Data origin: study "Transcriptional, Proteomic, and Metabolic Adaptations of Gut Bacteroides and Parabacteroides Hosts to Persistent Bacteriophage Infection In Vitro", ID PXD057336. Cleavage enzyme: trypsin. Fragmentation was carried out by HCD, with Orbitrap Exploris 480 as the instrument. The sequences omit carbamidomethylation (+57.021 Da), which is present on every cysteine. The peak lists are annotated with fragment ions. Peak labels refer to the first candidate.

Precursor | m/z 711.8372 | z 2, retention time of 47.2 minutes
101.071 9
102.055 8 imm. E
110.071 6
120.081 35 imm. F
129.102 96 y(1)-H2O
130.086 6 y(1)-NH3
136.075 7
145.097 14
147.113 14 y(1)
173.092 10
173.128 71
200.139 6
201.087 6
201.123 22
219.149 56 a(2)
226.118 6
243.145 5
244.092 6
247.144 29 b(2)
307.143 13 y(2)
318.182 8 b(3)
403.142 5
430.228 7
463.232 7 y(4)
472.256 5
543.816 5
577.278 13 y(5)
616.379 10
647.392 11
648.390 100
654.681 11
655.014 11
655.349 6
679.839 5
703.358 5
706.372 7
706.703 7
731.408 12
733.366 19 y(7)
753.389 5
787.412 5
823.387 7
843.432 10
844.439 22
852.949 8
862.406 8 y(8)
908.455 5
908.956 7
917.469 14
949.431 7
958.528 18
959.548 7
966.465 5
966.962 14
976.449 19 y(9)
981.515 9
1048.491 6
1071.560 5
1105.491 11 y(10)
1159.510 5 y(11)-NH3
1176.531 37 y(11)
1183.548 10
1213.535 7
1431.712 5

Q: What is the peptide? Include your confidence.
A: FVAENEGVNGVCK
ID confidence: confident, 99%
Runners-up: -

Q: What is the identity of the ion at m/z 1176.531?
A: m/z: 1176.531 | Ion: y(11) | Description: the last 11 residues (AENEGVNGVCK), charge 1+

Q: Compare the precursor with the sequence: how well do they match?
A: Computed m/z 711.8377, giving -0.7 ppm error.

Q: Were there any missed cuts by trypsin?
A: No missed cleavages.